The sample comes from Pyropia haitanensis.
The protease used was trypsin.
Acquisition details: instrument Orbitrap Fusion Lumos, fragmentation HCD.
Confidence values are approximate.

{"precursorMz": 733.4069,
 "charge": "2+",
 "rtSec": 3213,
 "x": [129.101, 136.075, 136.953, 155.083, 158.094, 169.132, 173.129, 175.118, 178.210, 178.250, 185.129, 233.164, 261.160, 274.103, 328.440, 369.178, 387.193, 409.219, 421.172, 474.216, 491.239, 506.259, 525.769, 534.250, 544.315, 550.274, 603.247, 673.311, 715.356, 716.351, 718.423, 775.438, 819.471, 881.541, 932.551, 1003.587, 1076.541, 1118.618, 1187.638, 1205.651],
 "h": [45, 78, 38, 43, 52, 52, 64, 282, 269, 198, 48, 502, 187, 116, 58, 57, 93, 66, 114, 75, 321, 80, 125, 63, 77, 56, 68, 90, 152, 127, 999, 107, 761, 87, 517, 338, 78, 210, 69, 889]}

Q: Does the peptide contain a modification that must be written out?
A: No.

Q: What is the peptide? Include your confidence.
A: IFSDALTPVLAYR - almost certain

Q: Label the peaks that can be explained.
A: 136.075 (imm Y), 158.094 (y1-NH3), 175.118 (y1), 185.129 (int AL), 233.164 (a2), 261.160 (b2), 274.103 (int SDA), 409.219 (y3), 421.172 (int FSDA), 506.259 (a5), 534.250 (b5), 544.315 (int PVLAY), 718.423 (y6), 819.471 (y7), 932.551 (y8), 1003.587 (y9), 1118.618 (y10), 1187.638 (y11-H2O), 1205.651 (y11)

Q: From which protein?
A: Uncharacterized protein (I4F81_001130, A0ACC3BKN8, Pyropia yezoensis), residues 59 to 71.

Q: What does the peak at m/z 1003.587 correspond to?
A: The m/z 1003.587 peak is y9, meaning the last 9 residues (ALTPVLAYR), charge 1+.